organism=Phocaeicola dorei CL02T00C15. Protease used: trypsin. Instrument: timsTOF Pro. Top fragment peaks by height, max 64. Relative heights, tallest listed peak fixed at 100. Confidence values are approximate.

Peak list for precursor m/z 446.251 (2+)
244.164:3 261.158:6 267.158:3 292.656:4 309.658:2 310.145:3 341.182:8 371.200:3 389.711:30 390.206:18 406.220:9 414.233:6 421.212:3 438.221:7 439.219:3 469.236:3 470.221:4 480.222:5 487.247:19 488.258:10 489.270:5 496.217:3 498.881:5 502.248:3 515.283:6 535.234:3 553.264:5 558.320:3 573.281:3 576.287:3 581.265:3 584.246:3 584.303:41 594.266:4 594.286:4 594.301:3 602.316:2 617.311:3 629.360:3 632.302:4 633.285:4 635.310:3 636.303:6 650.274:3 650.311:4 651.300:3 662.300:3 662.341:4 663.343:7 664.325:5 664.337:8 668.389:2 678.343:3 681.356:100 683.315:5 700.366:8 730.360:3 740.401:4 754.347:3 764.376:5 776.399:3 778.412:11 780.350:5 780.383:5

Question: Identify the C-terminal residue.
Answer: That is lysine (K).

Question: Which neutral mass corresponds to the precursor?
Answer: Neutral mass = 2 × (m/z − 1.00728) = 890.487 Da.

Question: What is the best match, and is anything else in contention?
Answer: {"LPPPPENK": "very strong"}

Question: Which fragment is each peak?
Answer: y6 681.356; y5 584.303; y7++ 389.711; y4 487.247; y3 390.206; y7 778.412; y6++ 341.182; y6-H2O 663.343; y2 261.158; y6-NH3 664.325; y4-NH3 470.221; int. PPPPEN 632.302; y5++ 292.656; y4-H2O 469.236; int. PPPE 421.212

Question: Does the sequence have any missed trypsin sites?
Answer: There are none.

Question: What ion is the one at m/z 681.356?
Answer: m/z 681.356 corresponds to y6, i.e. the last 6 residues (PPPENK), charge 1+.

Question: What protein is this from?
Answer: Biopolymer transporter ExbD (FSA04_08125, A0A5C6LBT9), residues 43 to 50; number of other genes with the same peptide: 1.

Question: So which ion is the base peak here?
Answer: That peak, m/z 681.356, is y6: the last 6 residues (PPPENK), charge 1+.